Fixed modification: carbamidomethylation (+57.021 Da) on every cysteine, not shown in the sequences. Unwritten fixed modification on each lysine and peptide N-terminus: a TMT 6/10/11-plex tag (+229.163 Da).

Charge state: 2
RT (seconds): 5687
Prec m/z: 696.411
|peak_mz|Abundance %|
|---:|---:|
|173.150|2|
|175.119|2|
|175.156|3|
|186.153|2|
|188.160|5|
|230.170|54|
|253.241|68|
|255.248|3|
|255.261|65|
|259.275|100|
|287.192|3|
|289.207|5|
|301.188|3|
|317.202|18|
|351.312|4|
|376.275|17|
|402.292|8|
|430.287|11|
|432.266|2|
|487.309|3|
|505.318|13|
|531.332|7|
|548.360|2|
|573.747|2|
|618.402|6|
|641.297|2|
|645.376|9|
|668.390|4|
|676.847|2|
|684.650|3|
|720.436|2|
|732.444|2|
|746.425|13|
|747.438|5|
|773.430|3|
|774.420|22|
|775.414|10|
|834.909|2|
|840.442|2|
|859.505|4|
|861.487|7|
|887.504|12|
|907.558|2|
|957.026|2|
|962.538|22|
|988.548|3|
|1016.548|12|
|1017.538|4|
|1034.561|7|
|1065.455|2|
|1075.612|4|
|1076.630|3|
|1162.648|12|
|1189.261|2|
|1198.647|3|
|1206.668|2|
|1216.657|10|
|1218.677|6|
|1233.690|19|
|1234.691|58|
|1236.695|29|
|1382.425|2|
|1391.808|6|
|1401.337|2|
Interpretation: SITNEIEK (prob. 0.99)
Modified residues: only the fixed ones
Molecular formula: C55[13C]8H108N12[15N]2O20
Explained intensity: 36%
Cleavages seen: 7 of 7
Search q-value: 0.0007
Taxon: Mytilus galloprovincialis
Measured neutral mass: 1390.807 Da
Order not shown by the fragments: none
Explained peaks: 376.275 -> y1, 505.318 -> y2, 618.402 -> y3, 747.438 -> y4, 861.487 -> y5, 962.538 -> y6, 1075.612 -> y7, 317.202 -> b1, 430.287 -> b2, 531.332 -> b3, 645.376 -> b4, 774.420 -> b5, 887.504 -> b6, 1016.548 -> b7, 487.309 -> y2-H2O, 289.207 -> a1, 402.292 -> a2, 746.425 -> a5, 859.505 -> a6, 988.548 -> a7, 1391.808 -> precursor, 230.170 -> tag ion

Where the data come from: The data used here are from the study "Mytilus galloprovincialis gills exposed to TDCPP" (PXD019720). Sample origin: Mytilus galloprovincialis. Sample details: run type: fraction series; material: gills; mixed conditions: control, solvent control (acetone) and TDCPP 10 µg/L at 7 and 28 days; extract: high pH reversed-phase peptide fraction; fraction: fraction 3. Protein digestion was performed with trypsin. The instrument used was LTQ Orbitrap Elite.